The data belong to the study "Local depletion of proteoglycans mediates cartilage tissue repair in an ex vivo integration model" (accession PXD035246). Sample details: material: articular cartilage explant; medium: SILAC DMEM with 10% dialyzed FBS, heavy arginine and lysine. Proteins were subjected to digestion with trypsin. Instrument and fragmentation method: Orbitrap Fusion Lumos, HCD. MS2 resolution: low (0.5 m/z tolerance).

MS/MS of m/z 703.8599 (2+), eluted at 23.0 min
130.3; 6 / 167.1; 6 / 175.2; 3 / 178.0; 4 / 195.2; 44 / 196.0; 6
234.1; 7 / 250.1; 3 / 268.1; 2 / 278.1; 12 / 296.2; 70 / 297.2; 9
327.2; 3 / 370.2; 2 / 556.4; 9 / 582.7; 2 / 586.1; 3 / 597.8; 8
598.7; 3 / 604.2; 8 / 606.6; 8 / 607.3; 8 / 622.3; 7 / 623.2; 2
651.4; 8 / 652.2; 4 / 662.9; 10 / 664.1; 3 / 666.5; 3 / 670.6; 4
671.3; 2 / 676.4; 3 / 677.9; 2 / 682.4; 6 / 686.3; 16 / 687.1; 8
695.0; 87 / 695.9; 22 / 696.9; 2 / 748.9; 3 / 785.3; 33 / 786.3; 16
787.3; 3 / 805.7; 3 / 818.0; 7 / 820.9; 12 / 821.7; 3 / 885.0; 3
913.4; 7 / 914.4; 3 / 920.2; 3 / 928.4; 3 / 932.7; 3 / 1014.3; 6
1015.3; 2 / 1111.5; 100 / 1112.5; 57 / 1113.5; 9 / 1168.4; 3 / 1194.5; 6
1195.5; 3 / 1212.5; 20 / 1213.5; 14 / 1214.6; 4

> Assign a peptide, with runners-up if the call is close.
- GHTPTQPGTLNQR [0.99]

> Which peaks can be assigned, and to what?
167.1 is a2 | 175.2 is y1 | 195.2 is b2 | 268.1 is a3 | 278.1 is b3-H2O | 296.2 is b3 | 556.4 is y10²⁺ | 597.8 is y11-H2O²⁺ | 604.2 is b6-H2O | 607.3 is y11²⁺ | 622.3 is b6 | 623.2 is b6 M+1 | 671.3 is y6-NH3 | 695.0 is precursor-H2O²⁺ | 785.3 is y7 | 786.3 is y7 M+1 | 913.4 is y8 | 914.4 is y8 M+1 | 1111.5 is y10 | 1112.5 is y10 M+1 | 1194.5 is y11-H2O | 1212.5 is y11 | 1213.5 is y11 M+1

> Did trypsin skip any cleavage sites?
None present.

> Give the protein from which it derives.
Basement membrane-specific heparan sulfate proteoglycan core protein (A0A481BCW8), residues 651 to 663; it is shared, with other genes numbering 14.

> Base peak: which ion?
m/z 1111.5 is y10: the last 10 residues (PTQPGTLNQR), charge 1+.

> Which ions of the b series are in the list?
b2, b3 and b6.